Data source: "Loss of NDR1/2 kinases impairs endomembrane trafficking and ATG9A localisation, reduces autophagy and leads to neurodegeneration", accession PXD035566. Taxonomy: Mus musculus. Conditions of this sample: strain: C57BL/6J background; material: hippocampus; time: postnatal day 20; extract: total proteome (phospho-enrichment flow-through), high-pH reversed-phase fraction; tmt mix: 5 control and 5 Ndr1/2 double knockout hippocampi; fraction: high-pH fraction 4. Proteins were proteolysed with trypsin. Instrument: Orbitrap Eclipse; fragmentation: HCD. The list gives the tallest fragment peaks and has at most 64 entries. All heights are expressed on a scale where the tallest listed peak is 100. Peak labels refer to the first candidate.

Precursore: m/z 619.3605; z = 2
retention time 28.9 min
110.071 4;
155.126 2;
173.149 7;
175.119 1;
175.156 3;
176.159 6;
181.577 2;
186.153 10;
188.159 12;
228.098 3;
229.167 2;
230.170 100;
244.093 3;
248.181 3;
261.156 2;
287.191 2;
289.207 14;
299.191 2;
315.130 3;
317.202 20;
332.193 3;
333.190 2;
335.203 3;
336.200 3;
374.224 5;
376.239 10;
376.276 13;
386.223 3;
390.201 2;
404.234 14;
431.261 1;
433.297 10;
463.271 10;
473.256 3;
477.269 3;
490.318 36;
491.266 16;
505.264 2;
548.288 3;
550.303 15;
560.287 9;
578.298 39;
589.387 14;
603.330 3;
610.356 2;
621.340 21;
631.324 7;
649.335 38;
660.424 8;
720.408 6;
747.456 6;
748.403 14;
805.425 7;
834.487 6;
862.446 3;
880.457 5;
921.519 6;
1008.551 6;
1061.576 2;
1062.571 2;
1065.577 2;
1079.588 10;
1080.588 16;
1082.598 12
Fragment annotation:
intact tag	230.170
a1	289.207
b1	317.202
a2	376.239
y1	376.276
b2-H2O	386.223
b2	404.234
y2	433.297
a3	463.271
b3-H2O	473.256
y3	490.318
b3	491.266
a4	550.303
b4-H2O	560.287
b4	578.298
y4	589.387
p-H2O^2	610.356
a5	621.340
b5-H2O	631.324
b5	649.335
y5	660.424
a6	720.408
y6	747.456
b6	748.403
b7	805.425
y7	834.487
b8	862.446
y8	921.519
Proposed sequence: [+229.1629]-SSSSAVGGK[+229.1629]
Certainty: firm
Other contenders: none found
Mods: a TMT 6/10/11-plex tag on the N-terminus and a TMT 6/10/11-plex tag on K9
Molecular formula: C46[13C]8H94N12[15N]2O18
Error: -1.2 ppm
Explained intensity: 75%
Cleavages seen: 8 of 8
Organism: Mus musculus
Precursor neutral mass: 1236.706 Da
Stretches of unproven order: none